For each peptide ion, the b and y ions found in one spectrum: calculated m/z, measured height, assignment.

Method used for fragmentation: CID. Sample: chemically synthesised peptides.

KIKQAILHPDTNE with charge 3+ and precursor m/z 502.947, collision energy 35
148.060 3 y1
341.734 3 b6^2
466.806 11 b8^2
572.846 8 b10^2
575.231 1 y5
623.369 18 b11^2
633.328 2 y11^2
680.391 100 b12^2
682.461 21 b6
689.870 7 y12^2

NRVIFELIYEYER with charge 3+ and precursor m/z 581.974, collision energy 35
175.119 2 y1
304.162 5 y2
380.211 20 b6^2
436.753 50 b7^2
467.225 20 y3
483.304 3 b4
493.295 100 b8^2
557.774 3 y8^2
574.827 13 b9^2
596.267 20 y4
630.372 2 b5
631.309 2 y9^2
639.348 26 b10^2
720.880 12 b11^2
759.415 81 b6
785.401 13 b12^2
872.499 34 b7
985.583 15 b8

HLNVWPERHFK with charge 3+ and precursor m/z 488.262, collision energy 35
147.113 5 y1
251.150 47 b2
294.181 31 y2
325.674 27 b5^2
365.193 9 b3
407.222 42 y6^2
431.240 7 y3
438.722 15 b7^2
464.262 98 b4
500.262 18 y7^2
516.772 7 b8^2
549.796 7 y8^2
585.302 64 b9^2
587.341 5 y4
606.817 71 y9^2
650.341 49 b5
658.836 71 b10^2
663.359 100 y10^2
716.384 9 y5
813.437 82 y6
876.436 7 b7
999.516 2 y7
1032.537 4 b8

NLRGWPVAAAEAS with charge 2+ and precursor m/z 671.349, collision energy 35
306.130 2 y3
377.167 4 y4
384.235 2 b3
441.257 1 b4
447.751 1 b8^2
448.204 4 y5
483.269 10 b9^2
519.241 30 y6
583.309 57 b11^2
614.328 5 y12^2
618.828 100 b12^2
627.336 35 b5
715.362 21 y8
724.389 1 b6
823.457 18 b7
894.494 17 b8
958.463 2 y10
965.532 23 b9
1036.569 12 b10
1114.564 1 y11
1165.611 6 b11

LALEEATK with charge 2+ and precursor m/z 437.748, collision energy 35
185.128 27 b2
248.160 1 y2
298.213 4 b3
319.198 2 y3
345.687 10 y6^2
427.255 2 b4
448.240 4 y4
577.283 15 y5
690.367 100 y6
728.383 2 b7
761.404 13 y7

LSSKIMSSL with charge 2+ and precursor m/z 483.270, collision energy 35
201.123 34 b2
219.134 14 y2
288.155 7 b3
306.166 24 y3
374.207 42 b7^2
383.212 3 y7^2
416.250 5 b4
417.723 20 b8^2
426.728 7 y8^2
437.206 14 y4
529.334 14 b5
550.291 7 y5
660.375 46 b6
678.385 7 y6
747.407 27 b7
765.417 100 y7
834.439 29 b8
852.450 20 y8

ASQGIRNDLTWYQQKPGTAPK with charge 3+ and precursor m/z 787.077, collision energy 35
244.166 14 y2
315.203 6 y3
344.156 1 b4
416.250 5 y4
421.709 2 b8^2
457.241 3 b5
473.272 5 y5
478.251 6 b9^2
528.775 5 b10^2
559.304 23 y10^2
570.325 100 y6
613.342 36 b6
621.815 9 b11^2
652.343 27 y11^2
698.420 49 y7
703.347 19 b12^2
727.385 7 b7
759.409 39 y13^2
767.376 15 b13^2
816.923 4 y14^2
826.478 28 y8
831.405 14 b14^2
842.411 35 b8
873.944 5 y15^2
895.453 5 b15^2
943.979 9 b16^2
951.995 7 y16^2
954.537 33 y9
955.496 53 b9
972.490 5 b17^2
1008.537 2 y17^2
1023.014 9 b18^2
1037.047 11 y18^2
1056.543 68 b10
1058.532 51 b19^2
1101.077 7 y19^2
1107.059 3 b20^2
1117.600 36 y10
1144.593 2 y20^2
1242.623 53 b11
1303.679 8 y11
1404.727 2 y12
1405.686 31 b12
1533.745 16 b13
1661.803 10 b14
1789.898 1 b15

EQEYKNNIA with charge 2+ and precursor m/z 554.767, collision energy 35
203.139 3 y2
258.108 5 b2
317.182 8 y3
387.151 5 b3
396.680 2 b6^2
426.217 6 y7^2
431.225 13 y4
453.701 6 b7^2
490.246 5 y8^2
510.243 100 b8^2
559.320 2 y5
722.383 16 y6
792.352 19 b6
851.426 11 y7
906.395 3 b7

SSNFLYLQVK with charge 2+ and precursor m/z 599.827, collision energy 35
175.071 1 b2
246.181 10 y2
289.114 7 b3
374.240 31 y3
436.183 41 b4
487.324 55 y4
512.795 31 y8^2
549.267 42 b5
556.311 3 y9^2
650.387 100 y5
712.330 26 b6
763.471 88 y6
825.414 18 b7
910.540 32 y7
953.473 13 b8
1024.583 15 y8
1052.541 20 b9

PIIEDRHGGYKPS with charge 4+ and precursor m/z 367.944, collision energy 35
203.103 5 y2
211.144 7 b2
247.634 2 y4^2
276.145 2 y5^2
287.824 9 b7^3
301.159 17 y8^3
304.656 7 y6^2
306.831 4 b8^3
324.228 5 b3
325.838 7 b9^3
331.198 3 y3
339.502 100 y9^3
382.516 2 y10^3
420.211 61 y11^3
422.891 4 b11^3
431.233 9 b7^2
451.236 7 y8^2
453.271 11 b4
455.242 3 b12^3
457.905 42 y12^3
459.743 2 b8^2
488.254 2 b9^2
494.261 8 y4
508.749 8 y9^2
551.282 2 y5
568.298 3 b5
569.786 3 b10^2
573.270 17 y10^2
608.304 3 y6
629.812 9 y11^2
633.833 2 b11^2